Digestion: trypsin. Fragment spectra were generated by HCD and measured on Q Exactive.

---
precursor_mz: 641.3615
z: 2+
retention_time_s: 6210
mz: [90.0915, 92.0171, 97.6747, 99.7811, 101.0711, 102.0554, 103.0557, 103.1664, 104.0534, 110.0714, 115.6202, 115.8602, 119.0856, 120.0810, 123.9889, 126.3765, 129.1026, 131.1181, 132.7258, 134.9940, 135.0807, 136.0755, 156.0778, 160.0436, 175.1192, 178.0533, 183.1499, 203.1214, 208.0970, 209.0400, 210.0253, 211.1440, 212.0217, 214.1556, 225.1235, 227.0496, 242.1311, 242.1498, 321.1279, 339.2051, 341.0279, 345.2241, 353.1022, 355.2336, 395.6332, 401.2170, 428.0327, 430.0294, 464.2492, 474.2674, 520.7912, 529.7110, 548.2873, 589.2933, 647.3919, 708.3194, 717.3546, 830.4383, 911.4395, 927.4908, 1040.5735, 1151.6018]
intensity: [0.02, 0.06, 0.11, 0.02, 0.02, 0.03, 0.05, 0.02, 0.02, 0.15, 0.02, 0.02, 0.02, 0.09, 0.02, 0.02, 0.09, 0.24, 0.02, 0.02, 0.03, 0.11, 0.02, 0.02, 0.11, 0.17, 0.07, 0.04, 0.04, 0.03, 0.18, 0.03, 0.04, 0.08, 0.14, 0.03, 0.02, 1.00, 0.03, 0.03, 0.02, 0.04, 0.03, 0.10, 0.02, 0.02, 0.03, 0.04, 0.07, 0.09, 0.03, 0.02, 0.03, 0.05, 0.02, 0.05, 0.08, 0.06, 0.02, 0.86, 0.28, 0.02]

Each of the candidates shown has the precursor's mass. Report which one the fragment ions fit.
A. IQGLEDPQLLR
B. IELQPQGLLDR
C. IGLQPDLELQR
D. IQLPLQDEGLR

Answer: D
Matched b and y ions stand at 4 for A, 1 for B, 1 for C and 12 for D.

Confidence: 99%
Annotation:
imm. Q 101.07
imm. E 102.06
y1 175.12
int LP-28 183.15
int LP 211.14
a2 214.16
b2-17 225.12
b2 242.15
int QLP 339.21
y3 345.22
b3 355.23
y8^2 464.25
y4 474.27
y9^2 520.79
y5 589.29
y6 717.35
y7 830.44
y8 927.49
y9 1040.57
y10-17 1151.60